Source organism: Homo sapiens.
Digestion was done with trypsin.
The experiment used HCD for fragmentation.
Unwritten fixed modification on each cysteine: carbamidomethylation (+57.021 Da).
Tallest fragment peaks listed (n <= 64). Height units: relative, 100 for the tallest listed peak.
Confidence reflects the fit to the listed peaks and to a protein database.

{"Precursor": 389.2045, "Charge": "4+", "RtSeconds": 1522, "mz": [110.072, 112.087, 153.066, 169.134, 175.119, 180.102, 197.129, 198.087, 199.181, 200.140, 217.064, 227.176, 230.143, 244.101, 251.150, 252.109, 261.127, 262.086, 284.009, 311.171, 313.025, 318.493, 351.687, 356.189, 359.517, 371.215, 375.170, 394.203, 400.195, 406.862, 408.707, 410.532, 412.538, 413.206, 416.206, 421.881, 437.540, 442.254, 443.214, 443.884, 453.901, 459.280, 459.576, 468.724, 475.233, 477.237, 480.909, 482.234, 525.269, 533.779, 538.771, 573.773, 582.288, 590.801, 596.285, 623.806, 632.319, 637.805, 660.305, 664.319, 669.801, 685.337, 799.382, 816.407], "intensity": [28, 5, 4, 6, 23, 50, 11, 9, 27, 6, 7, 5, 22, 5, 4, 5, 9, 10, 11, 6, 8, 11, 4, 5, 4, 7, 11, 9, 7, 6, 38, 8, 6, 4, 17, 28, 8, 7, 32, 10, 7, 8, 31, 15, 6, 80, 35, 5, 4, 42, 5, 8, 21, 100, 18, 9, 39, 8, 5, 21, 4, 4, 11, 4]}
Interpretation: ILM[+15.9949]NLHNNEAGRR, very strong, 99%
Precursor error: -0.2 ppm
From protein: Protein Wnt-5a (WNT5A, P41221)
Position in protein: 216-228
Species: Homo sapiens
Order not fixed by the main ion series: N8-E9, A10-R12
Assignments: 590.801 [y10++]; 477.237 [y8++]; 533.779 [y9++]; 632.319 [y11-CH4SO++]; 408.707 [y7++]; 480.909 [y12+++]; 443.214 [y11+++]; 110.072 [immonium H]; 199.181 [a2]; 175.119 [y1]; 230.143 [y4++]; 664.319 [y11++]; 582.288 [y10-NH3++]; 468.724 [y8-NH3++]; 375.170 [internal LM[+15.9949]N]; 318.493 [y8+++]; 799.382 [y7-NH3]; 262.086 [internal M[+15.9949]N]; 394.203 [y10+++]; 261.127 [internal LM[+15.9949]]; 459.280 [y4]; 371.215 [y3-NH3]; 400.195 [y7-NH3++]; 442.254 [y4-NH3]; 475.233 [b8-NH3++]; 252.109 [internal HN]; 227.176 [b2]; 112.087 [immonium R-NH3]; 356.189 [y9+++]; 251.150 [internal LH]; 525.269 [y9-NH3++]; 351.687 [y6++]; 816.407 [y7]; 685.337 [y6-NH3]